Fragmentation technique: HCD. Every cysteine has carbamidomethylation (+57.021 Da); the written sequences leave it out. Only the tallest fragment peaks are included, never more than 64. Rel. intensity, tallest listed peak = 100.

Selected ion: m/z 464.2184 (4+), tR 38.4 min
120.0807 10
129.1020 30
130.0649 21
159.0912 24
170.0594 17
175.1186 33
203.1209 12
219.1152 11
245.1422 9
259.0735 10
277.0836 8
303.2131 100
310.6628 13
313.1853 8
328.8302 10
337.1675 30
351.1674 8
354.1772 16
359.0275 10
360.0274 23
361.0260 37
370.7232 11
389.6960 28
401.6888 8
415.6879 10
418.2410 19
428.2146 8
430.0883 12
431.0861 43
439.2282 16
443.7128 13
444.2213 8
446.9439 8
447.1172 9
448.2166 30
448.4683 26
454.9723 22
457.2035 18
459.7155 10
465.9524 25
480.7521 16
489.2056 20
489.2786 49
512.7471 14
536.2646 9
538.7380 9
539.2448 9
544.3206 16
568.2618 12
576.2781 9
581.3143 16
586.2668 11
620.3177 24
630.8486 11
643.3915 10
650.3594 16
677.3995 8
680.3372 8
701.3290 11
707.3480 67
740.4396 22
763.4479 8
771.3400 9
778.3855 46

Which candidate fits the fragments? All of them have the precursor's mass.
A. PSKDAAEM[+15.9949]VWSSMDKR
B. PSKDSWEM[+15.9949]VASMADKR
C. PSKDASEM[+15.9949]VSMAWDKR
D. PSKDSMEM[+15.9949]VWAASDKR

Result: B, PSKDSWEM[+15.9949]VASMADKR. Matches among the b and y ions: 7 for A, 22 for B, 7 for C and 7 for D.

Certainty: confident
Annotated peaks: 159.0912 immonium W, 175.1186 y1, 245.1422 y4++, 259.0735 internal EM[+15.9949]-H2O, 277.0836 internal EM[+15.9949], 303.2131 y2, 310.6628 y5++, 313.1853 b3, 351.1674 b6++, 354.1772 y6++, 389.6960 y7++, 415.6879 b7++, 418.2410 y3, 428.2146 b4, 439.2282 y8++, 448.2166 prec-CH4SO++++, 448.4683 prec-CH4SO++++ 13C, 459.7155 prec-H2O++++, 480.7521 y9-CH4SO++, 489.2056 b8++, 489.2786 y4, 512.7471 y9++, 538.7380 b9++, 539.2448 b9++ 13C, 568.2618 y10-H2O++, 586.2668 y15+++, 620.3177 y5, 701.3290 b6, 707.3480 y6, 771.3400 y13++, 778.3855 y7